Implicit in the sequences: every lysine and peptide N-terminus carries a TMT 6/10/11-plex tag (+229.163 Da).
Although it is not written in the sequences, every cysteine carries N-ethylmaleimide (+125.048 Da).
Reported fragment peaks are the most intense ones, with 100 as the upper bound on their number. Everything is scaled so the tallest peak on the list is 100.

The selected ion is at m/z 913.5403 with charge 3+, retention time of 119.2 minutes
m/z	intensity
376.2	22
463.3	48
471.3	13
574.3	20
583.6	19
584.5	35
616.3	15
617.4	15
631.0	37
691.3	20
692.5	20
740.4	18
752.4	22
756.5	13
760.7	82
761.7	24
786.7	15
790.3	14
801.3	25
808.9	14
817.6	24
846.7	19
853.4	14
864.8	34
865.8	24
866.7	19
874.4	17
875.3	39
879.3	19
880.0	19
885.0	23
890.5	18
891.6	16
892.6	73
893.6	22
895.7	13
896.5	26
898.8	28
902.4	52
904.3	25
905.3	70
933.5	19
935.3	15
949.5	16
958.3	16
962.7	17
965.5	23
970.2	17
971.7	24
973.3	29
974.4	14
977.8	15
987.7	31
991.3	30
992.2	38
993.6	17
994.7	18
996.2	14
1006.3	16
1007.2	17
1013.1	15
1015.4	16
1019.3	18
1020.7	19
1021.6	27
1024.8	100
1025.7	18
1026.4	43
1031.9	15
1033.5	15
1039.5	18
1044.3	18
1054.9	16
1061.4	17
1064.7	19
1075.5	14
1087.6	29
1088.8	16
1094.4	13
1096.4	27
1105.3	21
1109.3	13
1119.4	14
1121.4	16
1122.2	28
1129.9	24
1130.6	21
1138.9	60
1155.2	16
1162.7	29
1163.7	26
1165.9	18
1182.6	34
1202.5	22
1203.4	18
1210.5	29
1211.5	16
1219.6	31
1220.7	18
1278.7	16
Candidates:
- QLLPALQATLQLNNSNVDISK (very high)
Modifications: only the fixed ones; Elemental formula: C115[13C]8H210N30[15N]2O37; Calculated mass: 2737.5744 Da; Precursor error: +9.0 ppm; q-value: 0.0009; From protein: WW domain-containing adapter protein with coiled-coil (Wac, Q924H7); Neutral mass: 2737.599 Da; Order not fixed by the main ion series: Q1-L2, P4-A5, L6-Q7, T9-L10, Q11-L12, N14-S15, D18-I19
Peak assignments:
  376.2 y1
  463.3 y2
  471.3 b2
  584.5 b3
  631.0 b10-H2O++
  691.3 y4
  752.4 b5
  760.7 b12++
  790.3 y5
  817.6 b13++
  904.3 y6
  993.6 b7
  1024.8 b17++
  1064.7 b8
  1138.9 b19++
  1182.6 b20++
  1219.6 y9
  1220.7 y9 13C
  1278.7 b10

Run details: The analysed material came from Mus musculus. The peptides result from digestion with trypsin. Data were collected with CID fragmentation on LTQ Orbitrap Velos. Fragments were measured at unit resolution, so match them within 0.5 m/z.